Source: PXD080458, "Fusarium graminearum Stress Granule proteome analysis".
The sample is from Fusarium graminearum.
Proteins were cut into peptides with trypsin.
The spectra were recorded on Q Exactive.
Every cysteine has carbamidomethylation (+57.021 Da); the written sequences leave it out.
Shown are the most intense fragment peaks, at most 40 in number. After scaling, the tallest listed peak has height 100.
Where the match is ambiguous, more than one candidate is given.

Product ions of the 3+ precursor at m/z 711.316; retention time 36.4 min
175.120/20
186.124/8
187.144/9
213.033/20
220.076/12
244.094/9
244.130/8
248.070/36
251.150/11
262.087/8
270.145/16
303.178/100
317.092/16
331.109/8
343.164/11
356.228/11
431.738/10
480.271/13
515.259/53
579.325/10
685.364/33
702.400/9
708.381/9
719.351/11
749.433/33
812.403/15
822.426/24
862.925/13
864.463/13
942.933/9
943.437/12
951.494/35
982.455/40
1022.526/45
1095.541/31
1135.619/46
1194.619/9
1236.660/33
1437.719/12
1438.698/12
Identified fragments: 175.120: y1 +R, 303.178: y2 +Q, 515.259: y4 +PD, 685.364: y6 +GI, 822.426: y7 +H, 982.455: y8 +C, 1095.541: y9 +I, 1194.619: y10 +V, 719.351: y12++ +NE, 812.403: y14++ +SV, 862.925: y15++ +T, 942.933: y16++ +C, 248.070: b2 +SC, 220.076: a2, 244.094: internal NE, 262.087: internal CT, 343.164: internal VNE, 943.437: y16++ iso1
Match: SCCTSVNEVICHGIPDQR, probability 0.99
PTMs: only the fixed ones | Formula: C84H138N28O31S3 | Calculated mass: 2130.9245 Da | Share of listed intensity explained: 54% | Organism: Gibberella zeae | Measured neutral mass: 2130.926 Da